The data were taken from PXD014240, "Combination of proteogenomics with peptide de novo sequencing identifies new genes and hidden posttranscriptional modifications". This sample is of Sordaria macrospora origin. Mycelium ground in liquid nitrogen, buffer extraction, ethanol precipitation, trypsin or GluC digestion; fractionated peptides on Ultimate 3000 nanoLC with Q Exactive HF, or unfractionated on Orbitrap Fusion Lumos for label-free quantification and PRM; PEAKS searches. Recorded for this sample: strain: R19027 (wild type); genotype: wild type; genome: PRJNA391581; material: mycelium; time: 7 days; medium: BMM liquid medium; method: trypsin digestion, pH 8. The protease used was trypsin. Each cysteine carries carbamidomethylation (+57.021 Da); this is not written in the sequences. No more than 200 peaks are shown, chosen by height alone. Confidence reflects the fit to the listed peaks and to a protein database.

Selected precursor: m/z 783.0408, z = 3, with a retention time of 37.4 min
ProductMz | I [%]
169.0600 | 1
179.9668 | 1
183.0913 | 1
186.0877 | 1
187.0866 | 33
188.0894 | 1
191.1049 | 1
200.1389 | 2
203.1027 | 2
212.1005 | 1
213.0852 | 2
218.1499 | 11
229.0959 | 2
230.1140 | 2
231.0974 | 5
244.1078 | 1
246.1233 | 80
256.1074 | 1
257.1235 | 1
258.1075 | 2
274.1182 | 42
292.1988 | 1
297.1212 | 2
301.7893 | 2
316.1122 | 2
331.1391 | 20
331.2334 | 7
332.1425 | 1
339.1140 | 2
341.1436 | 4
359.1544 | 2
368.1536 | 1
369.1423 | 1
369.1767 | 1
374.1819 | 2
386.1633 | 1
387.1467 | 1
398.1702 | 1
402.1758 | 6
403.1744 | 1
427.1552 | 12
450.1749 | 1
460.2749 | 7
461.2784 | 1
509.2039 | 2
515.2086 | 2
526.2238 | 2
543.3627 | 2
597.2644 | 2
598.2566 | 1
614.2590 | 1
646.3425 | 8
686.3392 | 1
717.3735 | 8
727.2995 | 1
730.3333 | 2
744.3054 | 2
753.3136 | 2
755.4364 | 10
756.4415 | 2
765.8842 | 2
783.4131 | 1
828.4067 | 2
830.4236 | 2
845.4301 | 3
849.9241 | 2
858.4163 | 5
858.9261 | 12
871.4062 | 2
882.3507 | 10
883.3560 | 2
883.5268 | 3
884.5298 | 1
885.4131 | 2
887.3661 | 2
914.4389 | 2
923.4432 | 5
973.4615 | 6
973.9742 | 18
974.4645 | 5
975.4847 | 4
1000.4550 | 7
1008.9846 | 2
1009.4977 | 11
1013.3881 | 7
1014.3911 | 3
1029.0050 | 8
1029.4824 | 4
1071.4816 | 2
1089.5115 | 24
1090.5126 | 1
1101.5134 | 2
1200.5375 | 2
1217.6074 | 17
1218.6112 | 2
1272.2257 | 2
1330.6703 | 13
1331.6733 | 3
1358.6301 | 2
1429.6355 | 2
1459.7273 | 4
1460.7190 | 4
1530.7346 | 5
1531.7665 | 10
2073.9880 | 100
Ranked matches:
1. SWGATEGQAELKDEQAGEEIAK	0.99
Theoretical neutral mass: 2346.0975 Da | Error: +1.3 ppm | Bonds covered: 15 of 21 | Taxon: Sordaria macrospora | Precursor neutral mass: 2346.101 Da
Assigned peaks: [(186.0877, "internal GQ"), (200.1389, "y2-H2O"), (203.1027, "internal TE-CO"), (212.1005, "internal GAT-H2O"), (213.0852, "internal TE-H2O"), (218.1499, "y2"), (230.1140, "internal GAT"), (231.0974, "internal TE"), (244.1078, "internal WG"), (246.1233, "a2"), (256.1074, "b2-H2O"), (257.1235, "internal GQA"), (258.1075, "internal EQ"), (274.1182, "b2"), (316.1122, "internal GEE"), (331.1391, "b3"), (331.2334, "y3"), (332.1425, "b3 iso1"), (359.1544, "internal GATE"), (374.1819, "a4"), (386.1633, "internal EGQA"), (387.1467, "internal AGEE"), (402.1758, "b4"), (460.2749, "y4"), (461.2784, "y4 iso1"), (614.2590, "b6-H2O"), (646.3425, "y6"), (717.3735, "y7"), (765.8842, "y14^2"), (828.4067, "y8-NH3"), (845.4301, "y8"), (849.9241, "y16-NH3^2"), (858.4163, "y16^2"), (914.4389, "y17-NH3^2"), (973.4615, "y18^2"), (1000.4550, "y19-NH3^2"), (1008.9846, "y19^2"), (1071.4816, "y10-H2O"), (1089.5115, "y10"), (1090.5126, "y10 iso1"), (1217.6074, "y11"), (1218.6112, "y11 iso1"), (1330.6703, "y12"), (1331.6733, "y12 iso1"), (1459.7273, "y13"), (1460.7190, "y13 iso1"), (1530.7346, "y14"), (2073.9880, "y20")]